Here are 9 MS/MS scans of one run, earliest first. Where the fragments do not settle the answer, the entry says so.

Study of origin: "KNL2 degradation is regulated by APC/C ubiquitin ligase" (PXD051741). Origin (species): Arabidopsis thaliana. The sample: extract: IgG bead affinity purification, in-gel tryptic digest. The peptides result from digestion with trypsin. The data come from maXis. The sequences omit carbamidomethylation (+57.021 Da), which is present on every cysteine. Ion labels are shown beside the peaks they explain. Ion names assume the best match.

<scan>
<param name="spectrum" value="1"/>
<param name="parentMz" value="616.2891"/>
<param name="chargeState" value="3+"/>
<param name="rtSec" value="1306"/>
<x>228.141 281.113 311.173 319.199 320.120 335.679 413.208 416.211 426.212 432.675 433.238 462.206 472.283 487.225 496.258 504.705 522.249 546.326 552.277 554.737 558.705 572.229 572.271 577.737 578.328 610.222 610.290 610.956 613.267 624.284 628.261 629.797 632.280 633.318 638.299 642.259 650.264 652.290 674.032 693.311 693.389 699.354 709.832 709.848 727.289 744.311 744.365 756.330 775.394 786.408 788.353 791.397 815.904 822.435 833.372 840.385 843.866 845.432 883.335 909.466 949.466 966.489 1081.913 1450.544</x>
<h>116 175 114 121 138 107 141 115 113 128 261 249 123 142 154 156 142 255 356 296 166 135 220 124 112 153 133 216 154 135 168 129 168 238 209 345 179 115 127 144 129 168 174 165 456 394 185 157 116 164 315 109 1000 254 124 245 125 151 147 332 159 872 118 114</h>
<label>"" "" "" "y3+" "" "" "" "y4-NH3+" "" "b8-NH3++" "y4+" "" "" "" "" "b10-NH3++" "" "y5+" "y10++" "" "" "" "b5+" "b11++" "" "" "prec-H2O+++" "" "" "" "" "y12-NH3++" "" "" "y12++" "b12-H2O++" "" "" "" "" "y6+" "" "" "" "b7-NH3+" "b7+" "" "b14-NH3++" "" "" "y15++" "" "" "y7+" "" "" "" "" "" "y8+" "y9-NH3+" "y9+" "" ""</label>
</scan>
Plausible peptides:
* [Acetyl]-KTANDGDHGSEFLNTAK, medium, 80%
Precursor neutral mass: 1845.845 Da

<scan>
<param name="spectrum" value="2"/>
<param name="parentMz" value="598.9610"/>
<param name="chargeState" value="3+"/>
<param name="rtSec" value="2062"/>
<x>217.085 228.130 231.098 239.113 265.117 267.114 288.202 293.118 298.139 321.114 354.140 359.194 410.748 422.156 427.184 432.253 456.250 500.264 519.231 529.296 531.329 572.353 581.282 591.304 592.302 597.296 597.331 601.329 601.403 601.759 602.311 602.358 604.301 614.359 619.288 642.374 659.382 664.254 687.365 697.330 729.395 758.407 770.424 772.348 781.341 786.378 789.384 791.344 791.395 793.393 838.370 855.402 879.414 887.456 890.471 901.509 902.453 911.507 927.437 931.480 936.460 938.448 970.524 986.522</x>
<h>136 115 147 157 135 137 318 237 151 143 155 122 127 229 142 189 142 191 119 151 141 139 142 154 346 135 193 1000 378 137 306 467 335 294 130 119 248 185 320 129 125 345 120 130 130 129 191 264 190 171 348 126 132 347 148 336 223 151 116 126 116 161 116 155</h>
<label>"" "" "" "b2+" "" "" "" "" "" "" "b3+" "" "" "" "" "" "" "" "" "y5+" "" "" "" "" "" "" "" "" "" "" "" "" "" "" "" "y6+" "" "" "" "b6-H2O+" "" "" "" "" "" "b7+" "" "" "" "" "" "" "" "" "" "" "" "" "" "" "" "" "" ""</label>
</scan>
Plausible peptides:
* THDITFAN[Deamidated]HDLPEVGK, low, 50%
* THDITFANHDLPEVGK at M+1, very low, 15%
Precursor neutral mass: 1793.861 Da

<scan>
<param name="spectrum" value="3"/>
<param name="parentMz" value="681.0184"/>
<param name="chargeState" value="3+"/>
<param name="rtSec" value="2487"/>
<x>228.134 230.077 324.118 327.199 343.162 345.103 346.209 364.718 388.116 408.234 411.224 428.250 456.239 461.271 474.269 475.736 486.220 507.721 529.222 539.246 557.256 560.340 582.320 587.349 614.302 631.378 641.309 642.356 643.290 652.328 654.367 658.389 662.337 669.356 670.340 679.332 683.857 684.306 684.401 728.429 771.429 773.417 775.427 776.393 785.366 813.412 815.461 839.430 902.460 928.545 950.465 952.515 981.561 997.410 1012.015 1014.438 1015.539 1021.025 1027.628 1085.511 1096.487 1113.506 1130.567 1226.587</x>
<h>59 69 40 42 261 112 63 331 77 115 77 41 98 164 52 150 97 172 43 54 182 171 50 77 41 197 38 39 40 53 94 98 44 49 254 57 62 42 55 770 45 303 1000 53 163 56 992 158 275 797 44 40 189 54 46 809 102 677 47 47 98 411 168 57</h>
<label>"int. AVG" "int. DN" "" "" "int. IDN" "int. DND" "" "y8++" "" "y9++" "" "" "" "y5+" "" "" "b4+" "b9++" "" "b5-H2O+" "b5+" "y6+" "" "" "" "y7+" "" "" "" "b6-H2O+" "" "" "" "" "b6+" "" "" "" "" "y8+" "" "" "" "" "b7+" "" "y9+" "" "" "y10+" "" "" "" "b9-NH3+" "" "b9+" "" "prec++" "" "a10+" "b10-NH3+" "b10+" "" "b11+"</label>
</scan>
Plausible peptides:
* [Delta:H(2)C(2)]-DKSEAIDNDVISPAVGSGIK, low, 55%
Precursor neutral mass: 2040.033 Da

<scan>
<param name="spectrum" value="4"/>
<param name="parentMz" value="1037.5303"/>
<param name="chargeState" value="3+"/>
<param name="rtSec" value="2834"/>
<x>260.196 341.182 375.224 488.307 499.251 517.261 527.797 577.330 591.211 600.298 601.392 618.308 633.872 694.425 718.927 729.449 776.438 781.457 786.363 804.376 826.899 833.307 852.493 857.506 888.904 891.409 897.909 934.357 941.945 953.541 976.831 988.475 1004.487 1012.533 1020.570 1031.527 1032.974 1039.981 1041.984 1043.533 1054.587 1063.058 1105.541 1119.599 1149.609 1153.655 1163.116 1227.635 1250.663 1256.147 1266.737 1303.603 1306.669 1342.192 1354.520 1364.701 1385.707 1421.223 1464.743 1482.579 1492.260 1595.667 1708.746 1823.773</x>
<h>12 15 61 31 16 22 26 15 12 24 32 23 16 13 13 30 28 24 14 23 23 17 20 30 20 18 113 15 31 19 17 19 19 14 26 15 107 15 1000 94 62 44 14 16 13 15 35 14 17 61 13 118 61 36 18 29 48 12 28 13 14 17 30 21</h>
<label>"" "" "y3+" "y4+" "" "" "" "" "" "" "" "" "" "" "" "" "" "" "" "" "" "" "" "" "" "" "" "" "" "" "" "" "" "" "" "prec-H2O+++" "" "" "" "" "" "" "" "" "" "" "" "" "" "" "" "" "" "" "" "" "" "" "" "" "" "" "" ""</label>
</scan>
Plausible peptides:
* SIQQRQSETVGM[Oxidation]EMQ[Deamidated]LLGELLHPLVEK, very low, 15%
* SIQQ[Deamidated]RQSETVGM[Oxidation]EMQLLGELLHPLVEK, very low, 15%
* SIQQRQ[Deamidated]SETVGM[Oxidation]EMQLLGELLHPLVEK, very low, 15%
* SIQ[Deamidated]QRQSETVGM[Oxidation]EMQLLGELLHPLVEK, very low, 10%
Precursor neutral mass: 3109.569 Da

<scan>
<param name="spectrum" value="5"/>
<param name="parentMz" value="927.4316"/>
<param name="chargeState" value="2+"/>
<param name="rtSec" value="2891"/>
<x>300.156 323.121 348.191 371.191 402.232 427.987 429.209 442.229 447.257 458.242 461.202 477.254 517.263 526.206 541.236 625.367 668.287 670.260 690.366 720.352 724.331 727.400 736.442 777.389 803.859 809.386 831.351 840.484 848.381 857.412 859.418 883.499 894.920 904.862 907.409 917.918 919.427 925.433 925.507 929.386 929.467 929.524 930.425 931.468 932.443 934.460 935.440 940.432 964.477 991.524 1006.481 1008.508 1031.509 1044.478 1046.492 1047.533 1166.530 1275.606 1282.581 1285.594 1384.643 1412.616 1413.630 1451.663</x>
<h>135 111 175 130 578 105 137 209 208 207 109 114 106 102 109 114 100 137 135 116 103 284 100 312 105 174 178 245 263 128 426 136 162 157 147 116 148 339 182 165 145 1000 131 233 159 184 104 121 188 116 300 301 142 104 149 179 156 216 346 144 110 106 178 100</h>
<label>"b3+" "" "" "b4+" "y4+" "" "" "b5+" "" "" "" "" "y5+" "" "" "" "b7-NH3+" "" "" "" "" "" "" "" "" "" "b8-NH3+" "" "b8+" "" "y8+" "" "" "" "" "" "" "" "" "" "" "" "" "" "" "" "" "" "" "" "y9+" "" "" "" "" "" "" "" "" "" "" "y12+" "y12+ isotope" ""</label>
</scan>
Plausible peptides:
* GLEAAENYFN[Deamidated]NLDPSAK, low, 45%
* GLEAAENYFNN[Deamidated]LDPSAK, low, 40%
Precursor neutral mass: 1852.849 Da

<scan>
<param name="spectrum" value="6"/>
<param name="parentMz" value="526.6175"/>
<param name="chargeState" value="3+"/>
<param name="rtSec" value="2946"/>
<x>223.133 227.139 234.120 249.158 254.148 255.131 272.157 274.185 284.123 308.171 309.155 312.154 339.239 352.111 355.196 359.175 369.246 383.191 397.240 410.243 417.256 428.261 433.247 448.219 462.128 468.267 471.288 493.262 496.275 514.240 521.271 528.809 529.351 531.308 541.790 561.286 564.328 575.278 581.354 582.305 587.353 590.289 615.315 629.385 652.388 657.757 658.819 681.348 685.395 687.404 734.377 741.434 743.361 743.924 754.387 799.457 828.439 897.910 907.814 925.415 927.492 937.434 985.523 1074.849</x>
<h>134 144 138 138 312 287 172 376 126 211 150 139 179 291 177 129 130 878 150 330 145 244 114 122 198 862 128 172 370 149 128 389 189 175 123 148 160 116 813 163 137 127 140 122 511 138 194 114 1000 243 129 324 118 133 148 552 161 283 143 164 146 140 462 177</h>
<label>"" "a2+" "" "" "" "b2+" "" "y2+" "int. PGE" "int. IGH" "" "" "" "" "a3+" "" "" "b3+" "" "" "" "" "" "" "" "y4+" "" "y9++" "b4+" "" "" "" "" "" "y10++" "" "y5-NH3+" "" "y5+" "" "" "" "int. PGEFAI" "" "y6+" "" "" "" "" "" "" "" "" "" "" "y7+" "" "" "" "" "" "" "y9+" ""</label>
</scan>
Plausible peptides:
* [Delta:H(2)C(2)]-LDQLPGEFAIGHVR, fairly high, 90%
Modified residues: an acetaldehyde adduct on the N-terminus | Precursor neutral mass: 1576.831 Da | Order taken from the database: L1-D2, G6-E7, G11-H12, V13-R14

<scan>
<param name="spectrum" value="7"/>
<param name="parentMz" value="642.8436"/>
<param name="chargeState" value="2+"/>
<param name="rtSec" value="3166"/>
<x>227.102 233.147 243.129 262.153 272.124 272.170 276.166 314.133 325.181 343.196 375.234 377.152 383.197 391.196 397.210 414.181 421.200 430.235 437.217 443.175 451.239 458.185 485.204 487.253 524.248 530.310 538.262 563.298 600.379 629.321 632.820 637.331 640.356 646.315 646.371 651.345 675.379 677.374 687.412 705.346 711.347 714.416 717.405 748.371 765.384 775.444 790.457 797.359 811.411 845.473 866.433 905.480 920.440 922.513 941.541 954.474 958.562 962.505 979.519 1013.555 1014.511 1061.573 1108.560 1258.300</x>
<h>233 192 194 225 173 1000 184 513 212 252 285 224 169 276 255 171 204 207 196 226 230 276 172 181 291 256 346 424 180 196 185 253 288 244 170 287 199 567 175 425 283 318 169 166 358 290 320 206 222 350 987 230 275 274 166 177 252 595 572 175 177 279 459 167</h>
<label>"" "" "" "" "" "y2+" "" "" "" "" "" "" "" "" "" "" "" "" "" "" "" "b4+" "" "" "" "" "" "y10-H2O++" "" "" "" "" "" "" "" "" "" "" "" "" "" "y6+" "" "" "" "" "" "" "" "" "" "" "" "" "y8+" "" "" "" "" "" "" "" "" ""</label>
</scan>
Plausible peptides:
* [Acetyl]-VSDNITLLDPR, very low, 35%
Precursor neutral mass: 1283.673 Da

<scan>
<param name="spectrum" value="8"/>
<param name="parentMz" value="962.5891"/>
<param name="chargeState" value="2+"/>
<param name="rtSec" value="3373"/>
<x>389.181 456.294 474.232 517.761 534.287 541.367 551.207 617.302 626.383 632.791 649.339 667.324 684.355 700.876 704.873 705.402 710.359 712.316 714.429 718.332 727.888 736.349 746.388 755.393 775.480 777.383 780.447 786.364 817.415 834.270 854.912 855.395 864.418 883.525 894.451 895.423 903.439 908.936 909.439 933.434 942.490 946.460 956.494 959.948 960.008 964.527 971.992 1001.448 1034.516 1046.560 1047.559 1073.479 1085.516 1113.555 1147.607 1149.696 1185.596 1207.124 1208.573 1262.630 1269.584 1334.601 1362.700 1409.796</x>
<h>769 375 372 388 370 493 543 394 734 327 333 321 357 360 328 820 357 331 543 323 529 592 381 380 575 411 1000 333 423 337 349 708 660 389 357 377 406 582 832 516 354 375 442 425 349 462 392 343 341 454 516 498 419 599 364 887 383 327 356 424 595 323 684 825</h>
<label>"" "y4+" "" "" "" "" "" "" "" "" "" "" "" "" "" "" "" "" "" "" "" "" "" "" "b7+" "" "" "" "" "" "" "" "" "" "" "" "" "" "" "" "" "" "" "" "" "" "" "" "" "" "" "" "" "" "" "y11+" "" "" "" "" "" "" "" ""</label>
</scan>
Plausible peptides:
* LVQLLAHPSPSVLIPALR, very low, 35%
Precursor neutral mass: 1923.164 Da

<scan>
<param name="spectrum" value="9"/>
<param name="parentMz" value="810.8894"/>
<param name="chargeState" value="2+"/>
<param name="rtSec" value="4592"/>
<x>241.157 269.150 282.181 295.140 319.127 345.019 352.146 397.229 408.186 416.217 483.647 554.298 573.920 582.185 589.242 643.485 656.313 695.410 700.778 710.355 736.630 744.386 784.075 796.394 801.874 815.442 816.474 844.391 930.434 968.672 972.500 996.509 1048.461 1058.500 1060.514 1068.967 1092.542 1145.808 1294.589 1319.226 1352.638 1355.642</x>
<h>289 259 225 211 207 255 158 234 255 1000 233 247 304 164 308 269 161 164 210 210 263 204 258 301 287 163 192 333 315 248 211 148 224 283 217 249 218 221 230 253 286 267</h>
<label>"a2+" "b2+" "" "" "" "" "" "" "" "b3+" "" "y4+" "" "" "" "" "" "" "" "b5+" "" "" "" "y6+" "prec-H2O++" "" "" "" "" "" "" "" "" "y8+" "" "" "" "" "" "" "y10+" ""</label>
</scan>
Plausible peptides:
* [Delta:H(2)C(2)]-LEFFFDQNPYFK, fairly high, 90%
Modified residues: an acetaldehyde adduct on the N-terminus | Precursor neutral mass: 1619.764 Da | Order taken from the database: L1-E2, Q7-N8, P9-K12